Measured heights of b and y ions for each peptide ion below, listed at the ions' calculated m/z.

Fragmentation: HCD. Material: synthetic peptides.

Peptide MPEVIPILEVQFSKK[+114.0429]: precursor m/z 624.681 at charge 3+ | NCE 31
peak_mz:261.156, I:240, ann:y1
peak_mz:389.251, I:170, ann:y2
peak_mz:457.212, I:230, ann:b4
peak_mz:476.283, I:350, ann:y3
peak_mz:570.296, I:640, ann:b5
peak_mz:623.351, I:1000, ann:y4
peak_mz:651.874, I:180, ann:y10²⁺
peak_mz:667.348, I:250, ann:b6
peak_mz:751.410, I:580, ann:y5
peak_mz:780.432, I:870, ann:b7
peak_mz:850.478, I:390, ann:y6
peak_mz:893.516, I:390, ann:b8
peak_mz:979.521, I:310, ann:y7
peak_mz:1022.559, I:490, ann:b9
peak_mz:1092.605, I:150, ann:y8

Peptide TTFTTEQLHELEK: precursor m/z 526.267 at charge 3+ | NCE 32
peak_mz:147.113, I:330, ann:y1
peak_mz:203.103, I:830, ann:b2
peak_mz:276.155, I:150, ann:y2
peak_mz:328.174, I:60, ann:y5²⁺
peak_mz:350.171, I:40, ann:b3
peak_mz:389.239, I:180, ann:y3
peak_mz:448.745, I:80, ann:y7²⁺
peak_mz:451.219, I:20, ann:b4
peak_mz:513.267, I:150, ann:y8²⁺
peak_mz:518.282, I:340, ann:y4
peak_mz:563.791, I:830, ann:y9²⁺
peak_mz:614.314, I:1000, ann:y10²⁺
peak_mz:655.341, I:650, ann:y5
peak_mz:687.849, I:830, ann:y11²⁺
peak_mz:768.425, I:380, ann:y6
peak_mz:896.484, I:380, ann:y7
peak_mz:1025.526, I:380, ann:y8
peak_mz:1126.574, I:560, ann:y9
peak_mz:1227.622, I:170, ann:y10

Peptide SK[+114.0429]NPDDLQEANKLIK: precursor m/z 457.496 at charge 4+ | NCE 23
peak_mz:147.113, I:70, ann:y1
peak_mz:165.592, I:20, ann:b2²⁺
peak_mz:222.614, I:20, ann:b3²⁺
peak_mz:260.197, I:20, ann:y2
peak_mz:271.140, I:90, ann:b4²⁺
peak_mz:315.191, I:10, ann:y8³⁺
peak_mz:328.654, I:120, ann:b5²⁺
peak_mz:330.177, I:250, ann:b2
peak_mz:343.732, I:30, ann:y6²⁺
peak_mz:352.885, I:20, ann:y9³⁺
peak_mz:373.281, I:10, ann:y3
peak_mz:386.167, I:40, ann:b6²⁺
peak_mz:408.253, I:50, ann:y7²⁺
peak_mz:444.220, I:430, ann:b3
peak_mz:461.921, I:1000, ann:y12³⁺
peak_mz:472.282, I:250, ann:y8²⁺
peak_mz:499.935, I:90, ann:y13³⁺
peak_mz:528.824, I:230, ann:y9²⁺
peak_mz:541.273, I:20, ann:b4
peak_mz:580.648, I:10, ann:y14³⁺
peak_mz:586.338, I:750, ann:y10²⁺
peak_mz:615.419, I:20, ann:y5
peak_mz:643.851, I:210, ann:y11²⁺
peak_mz:686.456, I:30, ann:y6
peak_mz:692.378, I:610, ann:y12²⁺
peak_mz:749.399, I:100, ann:y13²⁺
peak_mz:771.327, I:40, ann:b6
peak_mz:815.499, I:50, ann:y7
peak_mz:943.557, I:20, ann:y8